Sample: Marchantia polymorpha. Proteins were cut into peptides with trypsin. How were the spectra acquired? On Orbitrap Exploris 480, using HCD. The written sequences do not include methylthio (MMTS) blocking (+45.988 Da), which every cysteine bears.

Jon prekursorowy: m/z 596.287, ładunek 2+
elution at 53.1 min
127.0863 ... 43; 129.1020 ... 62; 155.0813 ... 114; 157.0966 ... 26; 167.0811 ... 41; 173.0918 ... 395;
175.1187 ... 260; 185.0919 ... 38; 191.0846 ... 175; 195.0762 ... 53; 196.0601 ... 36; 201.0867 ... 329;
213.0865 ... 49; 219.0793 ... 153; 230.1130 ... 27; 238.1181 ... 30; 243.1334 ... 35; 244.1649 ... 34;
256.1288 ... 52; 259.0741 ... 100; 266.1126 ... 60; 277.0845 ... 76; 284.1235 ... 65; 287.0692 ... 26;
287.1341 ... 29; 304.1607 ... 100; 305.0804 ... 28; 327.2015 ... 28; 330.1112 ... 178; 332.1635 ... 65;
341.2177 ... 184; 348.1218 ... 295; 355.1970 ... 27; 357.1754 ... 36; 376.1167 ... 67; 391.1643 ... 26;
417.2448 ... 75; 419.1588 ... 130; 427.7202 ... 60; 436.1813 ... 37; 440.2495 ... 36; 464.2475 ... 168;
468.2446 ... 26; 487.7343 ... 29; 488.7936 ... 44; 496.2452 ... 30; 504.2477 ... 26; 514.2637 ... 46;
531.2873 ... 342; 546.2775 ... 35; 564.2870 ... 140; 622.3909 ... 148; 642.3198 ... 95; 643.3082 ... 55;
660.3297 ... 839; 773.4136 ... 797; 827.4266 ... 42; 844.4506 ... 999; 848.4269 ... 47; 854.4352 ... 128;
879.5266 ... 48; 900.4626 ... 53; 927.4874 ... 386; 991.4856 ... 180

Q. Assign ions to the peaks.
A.
175.1187 y1
304.1607 y2
417.2448 y3
531.2873 y4
660.3297 y5
773.4136 y6
844.4506 y7
991.4856 y8
496.2452 y8^2
201.0867 b2
348.1218 b3
419.1588 b4
287.1341 y2-NH3
514.2637 y4-NH3
642.3198 y5-H2O
643.3082 y5-NH3
827.4266 y7-NH3
927.4874 y8-CH4SO
464.2475 y8-CH4SO^2
487.7343 y8-NH3^2
284.1235 b3-CH4SO
330.1112 b3-H2O
468.2446 b5-CH4SO
173.0918 a2
391.1643 a4
564.2870 prec-CH4SO^2
191.0846 int M[Oxidation]A-CO
219.0793 int M[Oxidation]A
243.1334 int LE
259.0741 int EM[Oxidation]-H2O
277.0845 int EM[Oxidation]
332.1635 int M[Oxidation]AL
357.1754 int LEN

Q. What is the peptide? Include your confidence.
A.
1. AEM[Oxidation]ALENLER, almost certain, 99%

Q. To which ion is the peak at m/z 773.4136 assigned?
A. The ion at m/z 773.4136 is y6, corresponding to the last 6 residues (LENLER), charge 1+.

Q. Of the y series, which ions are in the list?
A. y1, y2, y3, y4, y5, y6, y7 and y8.